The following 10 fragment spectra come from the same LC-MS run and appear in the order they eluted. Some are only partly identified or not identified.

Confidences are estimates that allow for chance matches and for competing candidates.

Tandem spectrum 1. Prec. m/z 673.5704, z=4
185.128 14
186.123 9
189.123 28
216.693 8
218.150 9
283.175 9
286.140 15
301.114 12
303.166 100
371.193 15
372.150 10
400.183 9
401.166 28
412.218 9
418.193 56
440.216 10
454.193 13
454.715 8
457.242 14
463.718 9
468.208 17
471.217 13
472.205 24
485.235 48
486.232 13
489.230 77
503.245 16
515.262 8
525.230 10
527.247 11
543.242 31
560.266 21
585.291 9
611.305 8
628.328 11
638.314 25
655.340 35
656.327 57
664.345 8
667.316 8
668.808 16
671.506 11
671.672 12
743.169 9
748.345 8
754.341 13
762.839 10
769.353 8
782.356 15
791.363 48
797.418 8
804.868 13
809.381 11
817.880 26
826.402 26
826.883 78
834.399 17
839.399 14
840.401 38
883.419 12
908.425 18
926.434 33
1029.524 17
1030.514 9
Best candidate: not identified

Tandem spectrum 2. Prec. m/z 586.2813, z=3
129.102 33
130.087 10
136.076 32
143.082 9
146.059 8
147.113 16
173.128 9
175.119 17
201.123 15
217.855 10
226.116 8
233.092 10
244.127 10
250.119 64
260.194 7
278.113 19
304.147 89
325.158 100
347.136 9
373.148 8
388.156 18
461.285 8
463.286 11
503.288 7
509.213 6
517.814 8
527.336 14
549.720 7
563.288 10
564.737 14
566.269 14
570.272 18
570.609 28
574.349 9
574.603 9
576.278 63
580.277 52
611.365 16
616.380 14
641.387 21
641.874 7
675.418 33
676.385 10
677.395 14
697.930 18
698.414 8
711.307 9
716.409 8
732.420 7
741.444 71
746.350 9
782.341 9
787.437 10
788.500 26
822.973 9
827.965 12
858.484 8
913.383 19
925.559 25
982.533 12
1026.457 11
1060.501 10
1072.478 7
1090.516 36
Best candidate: no confident match

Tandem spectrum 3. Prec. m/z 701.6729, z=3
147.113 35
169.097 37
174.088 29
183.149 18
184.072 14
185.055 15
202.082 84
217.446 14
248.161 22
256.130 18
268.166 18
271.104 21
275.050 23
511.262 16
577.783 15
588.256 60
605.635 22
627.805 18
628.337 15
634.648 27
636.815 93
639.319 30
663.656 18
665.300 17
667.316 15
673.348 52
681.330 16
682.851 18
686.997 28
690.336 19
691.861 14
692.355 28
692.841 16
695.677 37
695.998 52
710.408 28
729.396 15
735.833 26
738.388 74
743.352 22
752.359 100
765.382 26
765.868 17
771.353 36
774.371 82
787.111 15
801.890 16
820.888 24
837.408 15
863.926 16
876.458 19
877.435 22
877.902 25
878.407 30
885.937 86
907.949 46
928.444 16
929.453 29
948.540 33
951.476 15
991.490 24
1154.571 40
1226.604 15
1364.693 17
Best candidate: NSSPAVPAPTPEGVQAVNTTK plus a calcium ion in place of two protons (+37.947 Da), site not determined (confidence 40%)
Peak assignments:
147.113 35 y1+
169.097 37 none
174.088 29 a2+
183.149 18 none
184.072 14 b2-H2O+
185.055 15 b2-NH3+
202.082 84 b2+
217.446 14 none
248.161 22 y2+
256.130 18 internal-SPA
268.166 18 internal-PAV
271.104 21 b3-H2O+
275.050 23 none
511.262 16 none
577.783 15 none
588.256 60 none
605.635 22 y18+++
627.805 18 none
628.337 15 none
634.648 27 y19+++
636.815 93 none
639.319 30 none
663.656 18 y20+++
665.300 17 none
667.316 15 none
673.348 52 none
681.330 16 y13-H2O++
682.851 18 none
686.997 28 none
690.336 19 y13++
691.861 14 none
692.355 28 none
692.841 16 none
695.677 37 parent-H2O+++
695.998 52 parent-NH3+++
710.408 28 none
729.396 15 none
735.833 26 none
738.388 74 none
743.352 22 none
752.359 100 none
765.382 26 y15-H2O++
765.868 17 y15-NH3++
771.353 36 none
774.371 82 y15++
787.111 15 none
801.890 16 none
820.888 24 none
837.408 15 none
863.926 16 none
876.458 19 none
877.435 22 none
877.902 25 none
878.407 30 none
885.937 86 none
907.949 46 y18++
928.444 16 none
929.453 29 none
948.540 33 none
951.476 15 y19++
991.490 24 none
1154.571 40 none
1226.604 15 none
1364.693 17 none

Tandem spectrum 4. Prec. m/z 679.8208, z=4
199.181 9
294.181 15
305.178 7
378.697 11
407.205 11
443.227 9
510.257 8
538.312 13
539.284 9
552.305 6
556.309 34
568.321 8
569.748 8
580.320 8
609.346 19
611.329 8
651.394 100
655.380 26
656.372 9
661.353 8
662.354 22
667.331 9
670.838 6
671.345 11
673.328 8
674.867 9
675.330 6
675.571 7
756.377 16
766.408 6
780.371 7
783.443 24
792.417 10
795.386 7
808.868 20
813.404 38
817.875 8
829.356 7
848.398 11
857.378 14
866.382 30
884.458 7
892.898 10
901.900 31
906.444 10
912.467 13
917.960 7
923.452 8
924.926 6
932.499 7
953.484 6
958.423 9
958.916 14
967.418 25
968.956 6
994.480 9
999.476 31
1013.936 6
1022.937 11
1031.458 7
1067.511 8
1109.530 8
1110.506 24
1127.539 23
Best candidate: KENALVQMADGSQAQLAMSHLNGHK with a calcium ion in place of two protons (+37.947 Da) (unlocalised) (confidence 90%)
Peak assignments:
199.181 9 none
294.181 15 none
305.178 7 none
378.697 11 none
407.205 11 none
443.227 9 b4+
510.257 8 none
538.312 13 none
539.284 9 b5-NH3+
552.305 6 none
556.309 34 b5+
568.321 8 y5+
569.748 8 b10++
580.320 8 none
609.346 19 none
611.329 8 none
651.394 100 none
655.380 26 b6+
656.372 9 none
661.353 8 none
662.354 22 none
667.331 9 none
670.838 6 none
671.345 11 none
673.328 8 none
674.867 9 none
675.330 6 parent-H2O++++
675.571 7 parent-NH3++++
756.377 16 none
766.408 6 b7-NH3+
780.371 7 none
783.443 24 b7+
792.417 10 y7+
795.386 7 none
808.868 20 none
813.404 38 none
817.875 8 none
829.356 7 none
848.398 11 none
857.378 14 b24+++
866.382 30 y16++
884.458 7 none
892.898 10 y17-H2O++
901.900 31 y17++
906.444 10 none
912.467 13 none
917.960 7 none
923.452 8 y8+
924.926 6 none
932.499 7 none
953.484 6 none
958.423 9 y18-H2O++
958.916 14 y18-NH3++
967.418 25 y18++
968.956 6 none
994.480 9 y9+
999.476 31 none
1013.936 6 none
1022.937 11 y19-NH3++
1031.458 7 y19++
1067.511 8 none
1109.530 8 none
1110.506 24 none
1127.539 23 none

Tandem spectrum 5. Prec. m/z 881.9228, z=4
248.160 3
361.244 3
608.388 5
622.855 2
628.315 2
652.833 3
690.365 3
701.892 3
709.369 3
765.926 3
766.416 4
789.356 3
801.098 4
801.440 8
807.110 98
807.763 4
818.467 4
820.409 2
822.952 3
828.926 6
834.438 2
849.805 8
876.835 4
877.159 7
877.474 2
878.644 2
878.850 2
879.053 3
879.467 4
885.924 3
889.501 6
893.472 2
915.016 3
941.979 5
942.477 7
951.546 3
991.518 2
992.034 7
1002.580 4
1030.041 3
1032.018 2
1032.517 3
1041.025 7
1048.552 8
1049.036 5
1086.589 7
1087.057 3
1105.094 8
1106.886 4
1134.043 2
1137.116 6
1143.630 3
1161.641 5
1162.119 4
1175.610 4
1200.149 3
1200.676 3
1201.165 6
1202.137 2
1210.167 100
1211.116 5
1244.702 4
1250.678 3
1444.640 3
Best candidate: not identified

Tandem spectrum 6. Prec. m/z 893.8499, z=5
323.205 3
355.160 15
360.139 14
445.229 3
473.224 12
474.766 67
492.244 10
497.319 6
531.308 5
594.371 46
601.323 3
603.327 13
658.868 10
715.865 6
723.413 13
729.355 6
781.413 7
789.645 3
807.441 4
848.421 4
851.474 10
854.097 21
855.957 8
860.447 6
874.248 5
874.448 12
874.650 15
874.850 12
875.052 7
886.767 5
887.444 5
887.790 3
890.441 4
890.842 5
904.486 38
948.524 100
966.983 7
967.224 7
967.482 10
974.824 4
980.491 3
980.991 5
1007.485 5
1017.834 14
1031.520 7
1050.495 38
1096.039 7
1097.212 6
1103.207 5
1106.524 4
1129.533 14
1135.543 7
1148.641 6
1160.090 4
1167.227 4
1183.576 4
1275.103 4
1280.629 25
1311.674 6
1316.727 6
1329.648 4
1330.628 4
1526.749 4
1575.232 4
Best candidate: TEELKPQVEEKHLEELEEKS[Phospho]ATPPPAEPASLPQEPPKPR (confidence 50%); or TEELKPQVEEKHLEELEEKSAT[Phospho]PPPAEPASLPQEPPKPR (confidence 45%)
Peak assignments for the first candidate:
323.205 3 internal-PPK
355.160 15 internal-PQE
360.139 14 b3+
445.229 3 a4+
473.224 12 b4+
474.766 67 y8++
492.244 10 internal-PPPAE
497.319 6 y4+
531.308 5 y9++
594.371 46 y5+
601.323 3 b5+
603.327 13 y17+++
658.868 10 y12++
715.865 6 b12-H2O++
723.413 13 y6+
729.355 6 none
781.413 7 b13++
789.645 3 none
807.441 4 y15++
848.421 4 none
851.474 10 y7+
854.097 21 none
855.957 8 y16++
860.447 6 none
874.248 5 parent-H3PO4^5
874.448 12 parent-H3PO4^5 iso1
874.650 15 parent-H3PO4^5 iso2
874.850 12 parent-H3PO4^5 iso3
875.052 7 none
886.767 5 none
887.444 5 none
887.790 3 none
890.441 4 parent-NH3^5
890.842 5 none
904.486 38 y17++
948.524 100 y8+
966.983 7 none
967.224 7 none
967.482 10 none
974.824 4 none
980.491 3 none
980.991 5 none
1007.485 5 b26+++
1017.834 14 none
1031.520 7 b17++
1050.495 38 b27+++
1096.039 7 b18++
1097.212 6 none
1103.207 5 none
1106.524 4 b29+++
1129.533 14 none
1135.543 7 b30+++
1148.641 6 y10+
1160.090 4 b19++
1167.227 4 none
1183.576 4 b10+
1275.103 4 none
1280.629 25 b22-H3PO4++
1311.674 6 b11+
1316.727 6 y12+
1329.648 4 none
1330.628 4 none
1526.749 4 none
1575.232 4 b27++

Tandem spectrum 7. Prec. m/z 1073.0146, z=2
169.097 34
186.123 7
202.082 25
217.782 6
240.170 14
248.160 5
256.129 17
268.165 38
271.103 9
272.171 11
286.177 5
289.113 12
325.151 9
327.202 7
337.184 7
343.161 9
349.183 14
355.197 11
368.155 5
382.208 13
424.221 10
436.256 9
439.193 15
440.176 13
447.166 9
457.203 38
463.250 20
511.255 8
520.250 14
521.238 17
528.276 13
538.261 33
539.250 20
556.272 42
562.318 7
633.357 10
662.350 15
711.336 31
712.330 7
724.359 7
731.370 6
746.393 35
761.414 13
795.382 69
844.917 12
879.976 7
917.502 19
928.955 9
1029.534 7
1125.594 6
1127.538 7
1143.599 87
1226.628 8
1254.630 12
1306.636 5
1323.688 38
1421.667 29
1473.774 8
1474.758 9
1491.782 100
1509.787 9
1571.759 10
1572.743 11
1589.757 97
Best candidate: NSSPAVPAPT[Phospho]PEGVQAVNTTK (confidence 99%)
Intensity explained: 81%
Backbone bonds with an ion: 12 of 20
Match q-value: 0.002
Stretches of unproven order: N1-S2, P4-A5, P7-A8, P9-T10, P11-E12, G13-V14, N18-T19, T20-K21
Peak assignments:
169.097 34 internal-PA
186.123 7 none
202.082 25 b2+
217.782 6 none
240.170 14 none
248.160 5 y2+
256.129 17 internal-SPA
268.165 38 internal-PAV
271.103 9 b3-H2O+
272.171 11 none
286.177 5 none
289.113 12 b3+
325.151 9 none
327.202 7 none
337.184 7 none
343.161 9 internal-SSPA
349.183 14 none
355.197 11 internal-SPAV
368.155 5 b4-H2O+
382.208 13 none
424.221 10 none
436.256 9 internal-PAVPA
439.193 15 b5-H2O+
440.176 13 b5-NH3+
447.166 9 internal-PAPT[Phospho]
457.203 38 b5+
463.250 20 y4+
511.255 8 none
520.250 14 none
521.238 17 none
528.276 13 a6+
538.261 33 b6-H2O+
539.250 20 b6-NH3+
556.272 42 b6+
562.318 7 y5+
633.357 10 y6+
662.350 15 y13-H3PO4++
711.336 31 y13++
712.330 7 none
724.359 7 b8+
731.370 6 none
746.393 35 y15-H3PO4++
761.414 13 y7+
795.382 69 y15++
844.917 12 y16++
879.976 7 y18-H3PO4++
917.502 19 y9+
928.955 9 y18++
1029.534 7 none
1125.594 6 y11-H2O+
1127.538 7 none
1143.599 87 y11+
1226.628 8 y12-H3PO4+
1254.630 12 none
1306.636 5 none
1323.688 38 y13-H3PO4+
1421.667 29 y13+
1473.774 8 none
1474.758 9 none
1491.782 100 y15-H3PO4+
1509.787 9 none
1571.759 10 none
1572.743 11 none
1589.757 97 y15+

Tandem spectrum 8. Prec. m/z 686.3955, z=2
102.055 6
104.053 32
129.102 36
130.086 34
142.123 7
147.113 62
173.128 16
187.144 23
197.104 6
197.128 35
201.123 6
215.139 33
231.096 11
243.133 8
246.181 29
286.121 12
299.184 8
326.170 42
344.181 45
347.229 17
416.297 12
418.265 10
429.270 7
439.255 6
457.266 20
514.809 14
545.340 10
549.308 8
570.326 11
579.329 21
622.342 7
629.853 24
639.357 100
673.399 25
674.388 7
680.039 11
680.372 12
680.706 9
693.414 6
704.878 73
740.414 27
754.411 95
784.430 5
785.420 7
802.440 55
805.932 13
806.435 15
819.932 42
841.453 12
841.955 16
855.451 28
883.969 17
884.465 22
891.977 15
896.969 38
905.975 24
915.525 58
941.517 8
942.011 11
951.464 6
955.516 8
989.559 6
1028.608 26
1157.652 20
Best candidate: LTELLEQERLK (confidence 99%)
Intensity explained: 46%
Backbone bonds with an ion: 9 of 10
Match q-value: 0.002
Stretches of unproven order: R9-L10
Peak assignments:
102.055 6 E immonium
104.053 32 none
129.102 36 y1-H2O+
130.086 34 y1-NH3+
142.123 7 none
147.113 62 y1+
173.128 16 none
187.144 23 a2+
197.104 6 none
197.128 35 b2-H2O+
201.123 6 none
215.139 33 b2+
231.096 11 internal-TE
243.133 8 internal-EL
246.181 29 none
286.121 12 none
299.184 8 none
326.170 42 b3-H2O+
344.181 45 b3+
347.229 17 none
416.297 12 y3+
418.265 10 none
429.270 7 a4+
439.255 6 b4-H2O+
457.266 20 b4+
514.809 14 y8++
545.340 10 y4+
549.308 8 none
570.326 11 y9-H2O++
579.329 21 y9++
622.342 7 none
629.853 24 y10++
639.357 100 none
673.399 25 y5+
674.388 7 none
680.039 11 none
680.372 12 none
680.706 9 none
693.414 6 none
704.878 73 none
740.414 27 none
754.411 95 none
784.430 5 y6-H2O+
785.420 7 y6-NH3+
802.440 55 y6+
805.932 13 none
806.435 15 none
819.932 42 none
841.453 12 none
841.955 16 none
855.451 28 none
883.969 17 none
884.465 22 none
891.977 15 none
896.969 38 none
905.975 24 none
915.525 58 y7+
941.517 8 none
942.011 11 none
951.464 6 none
955.516 8 none
989.559 6 none
1028.608 26 y8+
1157.652 20 y9+

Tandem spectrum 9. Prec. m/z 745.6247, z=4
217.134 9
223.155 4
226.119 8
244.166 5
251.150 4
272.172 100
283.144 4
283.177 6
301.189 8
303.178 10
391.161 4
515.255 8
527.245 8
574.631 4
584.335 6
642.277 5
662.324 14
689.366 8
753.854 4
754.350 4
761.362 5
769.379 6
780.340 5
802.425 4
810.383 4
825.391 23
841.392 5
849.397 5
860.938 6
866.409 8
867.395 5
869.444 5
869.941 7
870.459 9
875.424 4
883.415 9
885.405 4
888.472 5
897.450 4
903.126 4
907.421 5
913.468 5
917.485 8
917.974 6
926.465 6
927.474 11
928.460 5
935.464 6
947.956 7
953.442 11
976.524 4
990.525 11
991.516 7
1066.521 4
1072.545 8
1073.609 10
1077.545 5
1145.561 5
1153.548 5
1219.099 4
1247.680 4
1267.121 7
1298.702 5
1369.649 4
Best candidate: SSPFLTRVPVYPQHSESIQYFQDPR as its M+1 isotope (confidence 99%)
Intensity explained: 45%
Backbone bonds with an ion: 12 of 24
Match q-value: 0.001
Stretches of unproven order: S1-V10, P12-Q13, S15-E16, Q22-D23
Peak assignments:
217.134 9 none
223.155 4 none
226.119 8 internal-PQ
244.166 5 none
251.150 4 none
272.172 100 y2+
283.144 4 none
283.177 6 none
301.189 8 none
303.178 10 none
391.161 4 internal-FQD
515.255 8 y4+
527.245 8 none
574.631 4 none
584.335 6 none
642.277 5 none
662.324 14 y5+
689.366 8 none
753.854 4 y12++
754.350 4 y12++ iso1
761.362 5 none
769.379 6 none
780.340 5 none
802.425 4 none
810.383 4 none
825.391 23 y6+
841.392 5 none
849.397 5 none
860.938 6 none
866.409 8 y14++
867.395 5 none
869.444 5 none
869.941 7 none
870.459 9 none
875.424 4 none
883.415 9 none
885.405 4 none
888.472 5 none
897.450 4 none
903.126 4 b23+++
907.421 5 none
913.468 5 b16++
917.485 8 none
917.974 6 none
926.465 6 none
927.474 11 none
928.460 5 none
935.464 6 b24+++
947.956 7 y15++
953.442 11 y7+
976.524 4 none
990.525 11 none
991.516 7 none
1066.521 4 y8+
1072.545 8 none
1073.609 10 none
1077.545 5 b19++
1145.561 5 none
1153.548 5 y9+
1219.099 4 none
1247.680 4 b11+
1267.121 7 none
1298.702 5 none
1369.649 4 y11+

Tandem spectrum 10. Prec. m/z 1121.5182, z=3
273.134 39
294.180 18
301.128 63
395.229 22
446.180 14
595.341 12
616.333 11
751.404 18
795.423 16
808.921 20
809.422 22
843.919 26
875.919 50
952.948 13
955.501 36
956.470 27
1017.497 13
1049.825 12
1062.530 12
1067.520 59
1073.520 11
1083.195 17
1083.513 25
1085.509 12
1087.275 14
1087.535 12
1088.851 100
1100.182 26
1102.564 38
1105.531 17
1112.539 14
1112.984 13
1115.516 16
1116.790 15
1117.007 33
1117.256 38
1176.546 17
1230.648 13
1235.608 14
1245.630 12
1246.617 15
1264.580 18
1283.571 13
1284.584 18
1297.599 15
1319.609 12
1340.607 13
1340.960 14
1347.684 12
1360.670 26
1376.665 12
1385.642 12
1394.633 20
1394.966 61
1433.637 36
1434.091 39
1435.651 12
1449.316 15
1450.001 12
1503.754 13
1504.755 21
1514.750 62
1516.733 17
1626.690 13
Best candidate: TDTLFVLPSRDDAT[Phospho]PVRDEPM[Oxidation]DAESITFK (confidence 35%); or T[Phospho]DTLFVLPSRDDATPVRDEPM[Oxidation]DAESITFK (confidence 10%)
Peak assignments for the first candidate:
273.134 39 none
294.180 18 y2+
301.128 63 none
395.229 22 y3+
446.180 14 none
595.341 12 y5+
616.333 11 none
751.404 18 none
795.423 16 y7+
808.921 20 none
809.422 22 none
843.919 26 y15-CH4SO++
875.919 50 y15++
952.948 13 y17-H3PO4++
955.501 36 none
956.470 27 none
1017.497 13 none
1049.825 12 none
1062.530 12 none
1067.520 59 none
1073.520 11 none
1083.195 17 none
1083.513 25 none
1085.509 12 none
1087.275 14 none
1087.535 12 none
1088.851 100 parent-H3PO4+++
1100.182 26 parent-CH4SO+++
1102.564 38 none
1105.531 17 none
1112.539 14 none
1112.984 13 none
1115.516 16 parent-H2O+++
1116.790 15 none
1117.007 33 none
1117.256 38 none
1176.546 17 none
1230.648 13 none
1235.608 14 none
1245.630 12 b11+
1246.617 15 none
1264.580 18 none
1283.571 13 y11+
1284.584 18 b22++
1297.599 15 none
1319.609 12 none
1340.607 13 none
1340.960 14 none
1347.684 12 none
1360.670 26 b12+
1376.665 12 none
1385.642 12 none
1394.633 20 none
1394.966 61 none
1433.637 36 none
1434.091 39 none
1435.651 12 b26-H3PO4++
1449.316 15 none
1450.001 12 none
1503.754 13 none
1504.755 21 none
1514.750 62 b14-H3PO4+
1516.733 17 none
1626.690 13 none

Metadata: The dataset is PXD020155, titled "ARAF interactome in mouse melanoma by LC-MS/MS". Biological source: Mus musculus. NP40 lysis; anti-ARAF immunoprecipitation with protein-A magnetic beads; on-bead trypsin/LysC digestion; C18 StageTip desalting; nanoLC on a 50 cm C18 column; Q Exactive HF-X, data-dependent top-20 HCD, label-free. Sample details: strain: NRAS-mutated mouse melanoma cells; material: cultured melanoma cells; medium: HAM F-12 with 10% fetal bovine serum; extract: anti-ARAF immunoprecipitation, on-bead tryptic digest. The protease used was trypsin. Spectra were acquired by HCD fragmentation; the instrument was Q Exactive HF-X.